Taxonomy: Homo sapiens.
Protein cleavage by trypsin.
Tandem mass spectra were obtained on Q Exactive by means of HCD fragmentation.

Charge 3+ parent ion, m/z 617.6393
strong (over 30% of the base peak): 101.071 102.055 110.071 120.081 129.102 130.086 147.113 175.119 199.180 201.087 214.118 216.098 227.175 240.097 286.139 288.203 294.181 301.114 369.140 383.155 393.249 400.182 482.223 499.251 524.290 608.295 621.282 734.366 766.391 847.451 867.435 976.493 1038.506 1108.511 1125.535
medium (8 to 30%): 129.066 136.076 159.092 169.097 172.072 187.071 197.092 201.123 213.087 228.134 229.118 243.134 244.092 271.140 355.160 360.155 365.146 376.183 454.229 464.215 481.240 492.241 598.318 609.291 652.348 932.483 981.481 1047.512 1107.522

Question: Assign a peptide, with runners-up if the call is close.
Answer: VNGEVVQSGNTNQMVFK
Certainty: firm

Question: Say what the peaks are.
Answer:
101.07  Q immonium
102.06  E immonium
120.08  F immonium
129.10  y1-H2O
130.09  y1-NH3
147.11  y1
197.09  b2-NH3
214.12  b2
271.14  b3
286.14  GEV internal
294.18  y2
301.11  NGE internal
383.16  b4-NH3
393.25  y3
400.18  b4
481.24  b5-H2O
482.22  b5-NH3
499.25  b5
524.29  y4
598.32  b6
652.35  y5
766.39  y6
867.44  y7
981.48  y8
1038.51  y9
1107.52  y10-H2O
1108.51  y10-NH3
1125.54  y10